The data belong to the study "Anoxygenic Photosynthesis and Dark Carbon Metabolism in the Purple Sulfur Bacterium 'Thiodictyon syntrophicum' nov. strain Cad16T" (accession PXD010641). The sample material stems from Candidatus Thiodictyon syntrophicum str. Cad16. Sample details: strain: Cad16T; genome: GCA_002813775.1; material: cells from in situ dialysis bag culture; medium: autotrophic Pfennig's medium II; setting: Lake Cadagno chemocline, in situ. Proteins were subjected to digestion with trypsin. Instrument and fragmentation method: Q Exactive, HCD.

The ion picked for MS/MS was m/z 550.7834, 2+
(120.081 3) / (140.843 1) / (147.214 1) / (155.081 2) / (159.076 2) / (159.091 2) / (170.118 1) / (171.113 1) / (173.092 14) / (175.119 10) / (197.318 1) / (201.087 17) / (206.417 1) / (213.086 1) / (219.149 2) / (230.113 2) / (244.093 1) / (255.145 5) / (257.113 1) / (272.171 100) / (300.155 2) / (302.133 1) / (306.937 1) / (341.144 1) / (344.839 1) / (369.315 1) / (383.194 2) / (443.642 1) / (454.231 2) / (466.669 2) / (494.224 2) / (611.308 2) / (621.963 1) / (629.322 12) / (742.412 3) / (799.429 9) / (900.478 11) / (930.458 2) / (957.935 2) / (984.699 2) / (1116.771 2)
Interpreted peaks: 159.076 -> internal TG, 171.113 -> internal GL, 173.092 -> a2, 175.119 -> y1, 201.087 -> b2, 213.086 -> internal DP, 255.145 -> y2-NH3, 272.171 -> y2, 300.155 -> internal GLE, 302.133 -> b3, 341.144 -> b4-H2O, 454.231 -> b5-H2O, 611.308 -> y5-H2O, 629.322 -> y5, 742.412 -> y6, 799.429 -> y7, 900.478 -> y8
Best match: AETGLELDPR
Match confidence: 0.99
PTMs: none
Chemical formula: C46H77N13O18
Precursor mass error: +1.2 ppm
Intensity explained: 84%
Bonds covered: 6 of 9
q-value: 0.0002
From protein: Glutamate synthase (gltD, A0A2K8U383)
Observed mass: 1099.552 Da
Residues the ladder does not order: A1-E2, E6-D8